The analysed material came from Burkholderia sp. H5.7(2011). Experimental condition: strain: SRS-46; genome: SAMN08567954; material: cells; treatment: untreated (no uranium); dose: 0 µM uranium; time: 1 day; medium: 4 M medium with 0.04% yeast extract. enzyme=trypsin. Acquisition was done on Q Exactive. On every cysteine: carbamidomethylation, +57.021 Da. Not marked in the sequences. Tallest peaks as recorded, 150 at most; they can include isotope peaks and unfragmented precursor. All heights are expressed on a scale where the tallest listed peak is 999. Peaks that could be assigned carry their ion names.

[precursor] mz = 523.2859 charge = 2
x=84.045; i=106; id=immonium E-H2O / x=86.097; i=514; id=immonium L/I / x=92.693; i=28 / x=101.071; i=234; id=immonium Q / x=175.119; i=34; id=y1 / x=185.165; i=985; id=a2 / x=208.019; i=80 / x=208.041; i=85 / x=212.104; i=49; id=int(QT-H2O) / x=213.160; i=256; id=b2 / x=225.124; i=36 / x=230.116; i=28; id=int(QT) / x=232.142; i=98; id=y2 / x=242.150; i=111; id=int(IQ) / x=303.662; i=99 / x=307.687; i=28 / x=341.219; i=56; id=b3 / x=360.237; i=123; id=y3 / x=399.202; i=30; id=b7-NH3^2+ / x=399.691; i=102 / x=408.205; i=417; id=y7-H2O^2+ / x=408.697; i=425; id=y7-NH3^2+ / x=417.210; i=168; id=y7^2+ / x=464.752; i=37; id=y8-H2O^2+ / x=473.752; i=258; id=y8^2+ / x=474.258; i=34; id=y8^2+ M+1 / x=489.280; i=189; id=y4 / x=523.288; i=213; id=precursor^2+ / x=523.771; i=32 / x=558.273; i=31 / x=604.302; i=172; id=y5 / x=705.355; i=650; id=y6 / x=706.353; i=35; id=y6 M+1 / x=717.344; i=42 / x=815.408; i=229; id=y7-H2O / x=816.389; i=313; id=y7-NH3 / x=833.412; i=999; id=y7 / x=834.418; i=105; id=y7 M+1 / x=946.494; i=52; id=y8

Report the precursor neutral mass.
1044.557 Da = 2 × (m/z − 1.00728).

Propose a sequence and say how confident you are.
VIQTDEKGR
Estimated probability: 99%

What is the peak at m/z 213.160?
Ion: b2. m/z: 213.160. Corresponds to the first 2 residues (VI), charge 1+.

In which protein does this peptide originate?
Polyribonucleotide nucleotidyltransferase (pnp, A0A103Z2Z1, Burkholderia cepacia), residues 683 to 691 (not unique: other genes encoding it, 1).

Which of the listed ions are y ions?
y1, y2, y3, y4, y5, y6, y7 and y8.

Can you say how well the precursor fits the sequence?
Theoretical m/z 523.2855; mass error +0.8 ppm.